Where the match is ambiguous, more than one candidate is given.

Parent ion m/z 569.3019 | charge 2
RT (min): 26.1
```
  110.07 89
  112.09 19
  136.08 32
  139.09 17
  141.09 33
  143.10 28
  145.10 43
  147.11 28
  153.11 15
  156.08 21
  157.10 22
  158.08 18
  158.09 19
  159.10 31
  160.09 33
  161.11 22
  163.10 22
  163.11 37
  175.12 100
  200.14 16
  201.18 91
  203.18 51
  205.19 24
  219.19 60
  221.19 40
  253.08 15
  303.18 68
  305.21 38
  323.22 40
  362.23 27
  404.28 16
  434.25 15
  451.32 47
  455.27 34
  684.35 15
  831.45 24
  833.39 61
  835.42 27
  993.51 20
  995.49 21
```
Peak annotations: no assignments
ID: not identified
Observed mass: 1136.589 Da

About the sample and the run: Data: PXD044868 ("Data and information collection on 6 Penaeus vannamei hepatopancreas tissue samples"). The sample under study is from Penaeus vannamei. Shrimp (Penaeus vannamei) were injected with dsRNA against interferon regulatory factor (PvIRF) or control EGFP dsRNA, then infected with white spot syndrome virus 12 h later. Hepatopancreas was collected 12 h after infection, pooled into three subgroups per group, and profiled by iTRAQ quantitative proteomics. Sample conditions: material: hepatopancreas; treatment: white spot syndrome virus infection; time: 12 h post infection. Proteins were cut into peptides with trypsin. Mass spectrometer used: Q Exactive HF.